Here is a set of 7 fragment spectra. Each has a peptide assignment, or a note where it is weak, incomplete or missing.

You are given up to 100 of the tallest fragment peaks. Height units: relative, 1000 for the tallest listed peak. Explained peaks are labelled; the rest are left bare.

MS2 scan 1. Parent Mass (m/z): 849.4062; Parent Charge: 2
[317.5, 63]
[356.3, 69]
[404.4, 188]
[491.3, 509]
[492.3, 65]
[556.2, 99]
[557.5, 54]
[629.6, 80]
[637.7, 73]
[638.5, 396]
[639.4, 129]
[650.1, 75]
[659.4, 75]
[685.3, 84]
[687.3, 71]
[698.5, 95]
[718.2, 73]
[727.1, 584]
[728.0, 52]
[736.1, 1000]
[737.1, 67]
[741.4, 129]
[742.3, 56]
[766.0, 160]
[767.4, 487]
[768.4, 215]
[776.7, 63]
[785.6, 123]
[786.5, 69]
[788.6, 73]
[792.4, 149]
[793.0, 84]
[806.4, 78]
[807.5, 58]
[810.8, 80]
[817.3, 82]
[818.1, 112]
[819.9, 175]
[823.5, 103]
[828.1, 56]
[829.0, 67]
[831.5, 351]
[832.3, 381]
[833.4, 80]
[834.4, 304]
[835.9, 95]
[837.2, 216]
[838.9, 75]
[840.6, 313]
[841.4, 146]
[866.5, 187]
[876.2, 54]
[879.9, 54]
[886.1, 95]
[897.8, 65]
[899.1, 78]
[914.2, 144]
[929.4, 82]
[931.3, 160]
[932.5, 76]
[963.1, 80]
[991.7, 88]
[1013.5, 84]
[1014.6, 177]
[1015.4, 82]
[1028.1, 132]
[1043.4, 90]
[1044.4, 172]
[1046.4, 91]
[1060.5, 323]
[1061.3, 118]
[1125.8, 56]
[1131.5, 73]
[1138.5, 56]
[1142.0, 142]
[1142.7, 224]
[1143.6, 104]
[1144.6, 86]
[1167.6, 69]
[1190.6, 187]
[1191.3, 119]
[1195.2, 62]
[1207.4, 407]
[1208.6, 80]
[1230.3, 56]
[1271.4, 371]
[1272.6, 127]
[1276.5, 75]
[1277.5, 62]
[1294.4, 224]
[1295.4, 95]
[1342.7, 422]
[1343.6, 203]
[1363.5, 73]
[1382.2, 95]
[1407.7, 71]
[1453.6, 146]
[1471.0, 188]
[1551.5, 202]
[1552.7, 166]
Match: none found

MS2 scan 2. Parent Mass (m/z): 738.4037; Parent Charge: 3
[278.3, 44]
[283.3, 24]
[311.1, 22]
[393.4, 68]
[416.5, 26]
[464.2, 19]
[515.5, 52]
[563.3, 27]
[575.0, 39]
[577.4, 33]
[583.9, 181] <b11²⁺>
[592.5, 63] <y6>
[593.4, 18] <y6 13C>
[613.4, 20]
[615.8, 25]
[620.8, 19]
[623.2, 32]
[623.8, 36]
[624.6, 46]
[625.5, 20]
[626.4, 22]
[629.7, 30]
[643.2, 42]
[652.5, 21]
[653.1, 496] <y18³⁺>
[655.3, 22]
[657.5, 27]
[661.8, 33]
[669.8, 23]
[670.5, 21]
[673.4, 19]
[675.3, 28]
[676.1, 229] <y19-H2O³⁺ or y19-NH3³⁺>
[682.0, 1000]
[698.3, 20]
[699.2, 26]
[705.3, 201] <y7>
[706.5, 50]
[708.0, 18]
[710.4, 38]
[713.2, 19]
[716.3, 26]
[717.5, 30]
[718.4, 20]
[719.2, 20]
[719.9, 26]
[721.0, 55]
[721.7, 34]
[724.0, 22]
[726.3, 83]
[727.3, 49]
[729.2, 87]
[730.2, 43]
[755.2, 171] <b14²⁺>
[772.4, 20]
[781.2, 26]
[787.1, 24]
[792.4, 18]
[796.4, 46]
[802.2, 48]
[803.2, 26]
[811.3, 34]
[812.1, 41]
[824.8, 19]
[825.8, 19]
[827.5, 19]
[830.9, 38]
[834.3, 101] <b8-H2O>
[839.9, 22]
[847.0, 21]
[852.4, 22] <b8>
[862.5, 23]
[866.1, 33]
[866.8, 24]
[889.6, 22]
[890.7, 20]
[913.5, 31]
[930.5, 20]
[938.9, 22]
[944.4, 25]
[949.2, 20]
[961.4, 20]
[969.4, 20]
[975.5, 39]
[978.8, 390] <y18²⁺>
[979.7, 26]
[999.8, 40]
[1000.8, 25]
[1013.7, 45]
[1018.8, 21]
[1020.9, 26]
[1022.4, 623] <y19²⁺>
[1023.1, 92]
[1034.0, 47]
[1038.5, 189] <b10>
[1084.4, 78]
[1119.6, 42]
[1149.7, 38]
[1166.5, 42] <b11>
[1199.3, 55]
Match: AVSPQQLQDAKDNIIGGFALK
Reliability: 0.99
Could also be: none
Modified residues: none
Theoretical neutral mass: 2212.1852 Da
Share of listed intensity explained: 42%

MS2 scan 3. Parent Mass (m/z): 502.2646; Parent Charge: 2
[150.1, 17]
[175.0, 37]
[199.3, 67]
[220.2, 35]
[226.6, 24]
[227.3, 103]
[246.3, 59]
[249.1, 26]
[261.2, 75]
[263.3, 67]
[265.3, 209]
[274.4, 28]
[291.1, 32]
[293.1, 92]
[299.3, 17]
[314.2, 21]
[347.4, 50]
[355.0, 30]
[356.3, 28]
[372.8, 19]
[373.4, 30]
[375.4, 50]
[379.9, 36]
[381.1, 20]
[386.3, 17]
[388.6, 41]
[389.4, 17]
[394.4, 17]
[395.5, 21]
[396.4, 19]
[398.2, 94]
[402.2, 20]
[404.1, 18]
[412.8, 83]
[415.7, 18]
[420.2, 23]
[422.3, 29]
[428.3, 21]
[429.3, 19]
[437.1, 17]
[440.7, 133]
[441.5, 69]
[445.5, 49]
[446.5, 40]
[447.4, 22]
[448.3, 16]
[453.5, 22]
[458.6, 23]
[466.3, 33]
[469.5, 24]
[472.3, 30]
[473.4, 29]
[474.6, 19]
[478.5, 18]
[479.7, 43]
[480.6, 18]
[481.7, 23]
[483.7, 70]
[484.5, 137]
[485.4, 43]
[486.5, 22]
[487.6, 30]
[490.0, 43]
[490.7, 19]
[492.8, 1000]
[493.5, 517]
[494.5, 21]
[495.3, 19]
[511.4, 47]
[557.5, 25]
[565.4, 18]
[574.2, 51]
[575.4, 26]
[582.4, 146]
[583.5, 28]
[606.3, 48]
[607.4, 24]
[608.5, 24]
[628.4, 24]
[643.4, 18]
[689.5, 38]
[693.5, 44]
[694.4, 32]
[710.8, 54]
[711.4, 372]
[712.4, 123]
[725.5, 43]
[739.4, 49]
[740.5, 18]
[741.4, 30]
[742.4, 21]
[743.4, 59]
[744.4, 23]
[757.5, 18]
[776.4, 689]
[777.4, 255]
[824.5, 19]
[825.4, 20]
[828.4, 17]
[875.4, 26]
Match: unidentified

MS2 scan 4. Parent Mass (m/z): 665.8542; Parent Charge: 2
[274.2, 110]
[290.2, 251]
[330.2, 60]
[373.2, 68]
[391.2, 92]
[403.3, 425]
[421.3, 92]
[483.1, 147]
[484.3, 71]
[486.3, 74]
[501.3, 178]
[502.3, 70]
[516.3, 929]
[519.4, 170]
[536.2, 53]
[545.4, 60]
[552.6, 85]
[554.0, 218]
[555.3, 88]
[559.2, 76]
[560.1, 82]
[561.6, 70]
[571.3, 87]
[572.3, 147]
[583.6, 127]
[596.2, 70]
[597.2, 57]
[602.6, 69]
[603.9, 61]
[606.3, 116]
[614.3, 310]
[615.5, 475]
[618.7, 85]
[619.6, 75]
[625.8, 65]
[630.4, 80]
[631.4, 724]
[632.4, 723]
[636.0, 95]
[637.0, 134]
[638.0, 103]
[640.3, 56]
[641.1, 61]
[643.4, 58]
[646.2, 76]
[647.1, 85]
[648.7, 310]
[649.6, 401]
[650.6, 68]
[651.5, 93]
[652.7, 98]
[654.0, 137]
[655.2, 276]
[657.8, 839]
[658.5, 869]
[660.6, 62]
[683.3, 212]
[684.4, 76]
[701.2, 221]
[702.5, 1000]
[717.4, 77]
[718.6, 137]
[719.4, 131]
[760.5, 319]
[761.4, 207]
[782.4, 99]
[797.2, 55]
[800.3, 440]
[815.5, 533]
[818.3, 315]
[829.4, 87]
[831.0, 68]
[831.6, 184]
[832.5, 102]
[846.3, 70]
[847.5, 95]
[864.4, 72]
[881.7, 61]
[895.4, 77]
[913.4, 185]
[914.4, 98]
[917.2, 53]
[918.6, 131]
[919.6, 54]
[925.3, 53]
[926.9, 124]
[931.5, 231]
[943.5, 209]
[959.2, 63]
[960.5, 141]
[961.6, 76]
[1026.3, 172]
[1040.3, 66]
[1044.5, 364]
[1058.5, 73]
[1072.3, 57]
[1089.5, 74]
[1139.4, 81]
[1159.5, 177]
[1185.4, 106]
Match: unidentified

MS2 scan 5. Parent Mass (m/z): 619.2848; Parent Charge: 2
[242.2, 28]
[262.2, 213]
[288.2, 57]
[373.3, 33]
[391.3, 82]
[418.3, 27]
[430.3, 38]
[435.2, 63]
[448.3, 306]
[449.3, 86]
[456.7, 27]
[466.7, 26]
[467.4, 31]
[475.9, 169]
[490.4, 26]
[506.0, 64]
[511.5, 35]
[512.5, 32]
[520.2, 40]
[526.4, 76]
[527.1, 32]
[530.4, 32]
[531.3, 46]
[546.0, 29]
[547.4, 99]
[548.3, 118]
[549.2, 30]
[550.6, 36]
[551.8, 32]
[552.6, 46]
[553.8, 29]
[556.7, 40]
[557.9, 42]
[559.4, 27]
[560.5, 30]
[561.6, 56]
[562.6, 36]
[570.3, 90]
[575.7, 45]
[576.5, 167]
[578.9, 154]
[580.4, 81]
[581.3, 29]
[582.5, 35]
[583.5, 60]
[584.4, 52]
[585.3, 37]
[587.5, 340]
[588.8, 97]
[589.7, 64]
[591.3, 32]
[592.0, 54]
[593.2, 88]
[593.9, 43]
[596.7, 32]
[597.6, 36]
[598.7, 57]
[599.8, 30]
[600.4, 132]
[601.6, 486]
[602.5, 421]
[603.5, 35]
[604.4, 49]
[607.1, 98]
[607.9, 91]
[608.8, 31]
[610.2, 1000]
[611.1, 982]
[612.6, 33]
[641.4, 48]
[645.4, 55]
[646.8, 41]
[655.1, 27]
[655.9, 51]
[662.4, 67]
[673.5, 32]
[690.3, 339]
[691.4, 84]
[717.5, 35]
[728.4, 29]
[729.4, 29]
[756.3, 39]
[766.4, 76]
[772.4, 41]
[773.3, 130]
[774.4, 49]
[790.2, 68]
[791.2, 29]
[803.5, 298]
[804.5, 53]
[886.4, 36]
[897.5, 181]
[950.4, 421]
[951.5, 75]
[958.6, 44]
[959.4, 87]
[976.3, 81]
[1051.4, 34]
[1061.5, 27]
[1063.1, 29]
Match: not identified

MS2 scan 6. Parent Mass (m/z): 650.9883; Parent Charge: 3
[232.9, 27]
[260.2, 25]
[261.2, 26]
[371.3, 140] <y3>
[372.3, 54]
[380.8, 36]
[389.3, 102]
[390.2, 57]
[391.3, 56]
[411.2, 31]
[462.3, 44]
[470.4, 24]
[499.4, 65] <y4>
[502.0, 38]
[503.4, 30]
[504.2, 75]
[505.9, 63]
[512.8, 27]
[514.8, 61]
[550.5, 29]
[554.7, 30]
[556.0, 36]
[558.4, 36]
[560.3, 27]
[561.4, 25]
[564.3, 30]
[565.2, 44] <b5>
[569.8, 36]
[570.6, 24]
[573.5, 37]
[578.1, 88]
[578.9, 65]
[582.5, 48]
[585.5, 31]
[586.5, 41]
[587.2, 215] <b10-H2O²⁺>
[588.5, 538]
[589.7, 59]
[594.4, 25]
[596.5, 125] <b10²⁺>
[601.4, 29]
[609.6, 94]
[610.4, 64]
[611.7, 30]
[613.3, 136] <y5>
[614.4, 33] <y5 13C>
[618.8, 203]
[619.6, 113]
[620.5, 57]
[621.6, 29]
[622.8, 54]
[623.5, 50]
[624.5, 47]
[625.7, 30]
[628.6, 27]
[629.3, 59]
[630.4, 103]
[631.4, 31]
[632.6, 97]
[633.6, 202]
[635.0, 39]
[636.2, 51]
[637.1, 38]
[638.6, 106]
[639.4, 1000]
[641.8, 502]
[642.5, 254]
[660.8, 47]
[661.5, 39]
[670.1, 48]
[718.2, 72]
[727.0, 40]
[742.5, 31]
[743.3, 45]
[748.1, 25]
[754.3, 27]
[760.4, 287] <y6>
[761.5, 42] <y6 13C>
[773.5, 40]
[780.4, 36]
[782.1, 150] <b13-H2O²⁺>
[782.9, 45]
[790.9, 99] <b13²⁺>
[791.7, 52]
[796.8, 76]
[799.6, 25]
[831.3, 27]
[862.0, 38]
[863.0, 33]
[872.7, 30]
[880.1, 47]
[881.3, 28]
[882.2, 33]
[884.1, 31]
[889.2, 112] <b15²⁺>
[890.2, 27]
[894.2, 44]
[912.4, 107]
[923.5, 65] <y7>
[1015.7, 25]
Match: EHQGLTFNTYFNQPVR
Reliability: 0.95
Could also be: none
Modified residues: none
Theoretical neutral mass: 1949.9384 Da
Share of listed intensity explained: 19%

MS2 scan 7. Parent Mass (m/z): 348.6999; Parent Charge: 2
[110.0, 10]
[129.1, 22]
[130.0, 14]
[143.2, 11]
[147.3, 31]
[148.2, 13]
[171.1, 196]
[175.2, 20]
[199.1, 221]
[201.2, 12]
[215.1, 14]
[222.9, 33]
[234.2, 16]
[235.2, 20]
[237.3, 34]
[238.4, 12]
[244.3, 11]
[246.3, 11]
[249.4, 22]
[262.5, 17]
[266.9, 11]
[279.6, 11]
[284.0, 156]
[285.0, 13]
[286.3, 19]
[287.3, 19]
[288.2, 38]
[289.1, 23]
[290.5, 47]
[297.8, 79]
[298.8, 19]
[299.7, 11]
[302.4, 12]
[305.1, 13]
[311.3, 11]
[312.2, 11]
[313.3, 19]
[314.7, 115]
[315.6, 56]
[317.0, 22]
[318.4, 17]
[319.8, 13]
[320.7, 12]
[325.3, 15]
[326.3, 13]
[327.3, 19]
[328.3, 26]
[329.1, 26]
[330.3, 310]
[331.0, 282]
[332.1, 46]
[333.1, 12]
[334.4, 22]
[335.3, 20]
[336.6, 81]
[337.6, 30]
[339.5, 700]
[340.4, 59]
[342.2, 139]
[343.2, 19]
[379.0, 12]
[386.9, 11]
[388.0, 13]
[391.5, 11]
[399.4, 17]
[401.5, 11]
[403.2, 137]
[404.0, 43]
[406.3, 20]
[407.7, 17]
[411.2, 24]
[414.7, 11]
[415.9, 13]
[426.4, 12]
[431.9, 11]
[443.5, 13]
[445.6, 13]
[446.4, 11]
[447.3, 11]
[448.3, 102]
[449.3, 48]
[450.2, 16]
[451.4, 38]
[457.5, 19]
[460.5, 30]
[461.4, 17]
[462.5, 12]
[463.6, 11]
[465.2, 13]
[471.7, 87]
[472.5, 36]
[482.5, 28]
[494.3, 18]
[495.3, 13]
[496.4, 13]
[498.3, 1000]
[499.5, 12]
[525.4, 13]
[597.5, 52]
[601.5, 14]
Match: no confident match

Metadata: The study's record names Bathymodiolus thermophilus and Bathymodiolus azoricus. Digestion: trypsin. Expect fragment mass errors of up to 0.5 m/z.